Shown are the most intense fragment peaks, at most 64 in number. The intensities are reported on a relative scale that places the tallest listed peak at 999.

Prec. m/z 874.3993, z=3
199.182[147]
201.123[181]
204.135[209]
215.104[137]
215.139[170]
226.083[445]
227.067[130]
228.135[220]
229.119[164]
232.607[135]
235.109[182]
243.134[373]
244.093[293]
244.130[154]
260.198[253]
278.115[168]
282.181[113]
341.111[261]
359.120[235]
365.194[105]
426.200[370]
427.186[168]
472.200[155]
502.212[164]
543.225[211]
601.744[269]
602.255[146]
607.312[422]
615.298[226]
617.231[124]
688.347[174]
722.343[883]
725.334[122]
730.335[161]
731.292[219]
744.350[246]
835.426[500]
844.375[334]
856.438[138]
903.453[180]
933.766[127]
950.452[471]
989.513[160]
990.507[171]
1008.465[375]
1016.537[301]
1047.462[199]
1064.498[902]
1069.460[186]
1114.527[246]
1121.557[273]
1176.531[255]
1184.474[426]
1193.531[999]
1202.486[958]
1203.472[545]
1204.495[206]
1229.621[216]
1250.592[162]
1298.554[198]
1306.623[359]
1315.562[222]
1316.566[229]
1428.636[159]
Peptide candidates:
* ENDINDKEEDILENDIDSEMLK (almost certain)
Theoretical neutral mass: 2620.1698 Da
Precursor error: +2.4 ppm
Intensity explained: 60%
Bond coverage: 12 of 21
Residues the ladder does not order: E1-N2, N5-D10, S18-M20, L21-K22
Matched peaks: 201.123 (int(DI-CO)) | 215.139 (int(LE-CO)) | 226.083 (b2-H2O) | 227.067 (b2-NH3) | 228.135 (int(IN)) | 229.119 (int(DI)) | 243.134 (int(LE)) | 244.093 (b2) | 244.130 (int(DK)) | 260.198 (y2) | 341.111 (b3-H2O) | 359.120 (b3) | 472.200 (b4) | 502.212 (int(DKEE)) | 601.744 (b10^2) | 607.312 (y5) | 722.343 (y6) | 835.426 (y7) | 950.452 (y8) | 1047.462 (y9-NH3) | 1064.498 (y9) | 1069.460 (b9-H2O) | 1184.474 (b10-H2O) | 1193.531 (y10) | 1202.486 (b10) | 1298.554 (b11-NH3) | 1306.623 (y11) | 1315.562 (b11) | 1316.566 (b11 13C) | 1428.636 (b12)

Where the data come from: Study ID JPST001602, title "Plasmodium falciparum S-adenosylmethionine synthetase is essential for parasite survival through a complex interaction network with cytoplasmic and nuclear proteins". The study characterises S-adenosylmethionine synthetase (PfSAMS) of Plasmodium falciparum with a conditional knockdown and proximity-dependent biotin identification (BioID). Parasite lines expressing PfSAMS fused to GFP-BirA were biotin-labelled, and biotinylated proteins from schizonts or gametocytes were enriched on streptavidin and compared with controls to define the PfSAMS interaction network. Recorded for this sample: organism: Plasmodium falciparum; strain: NF54; extract: streptavidin pull-down of biotinylated proteins; method: nanoLC-MS/MS Orbitrap Exploris 480 DDA positive mode. Enzyme used for proteolysis: trypsin. Fragmentation used: HCD.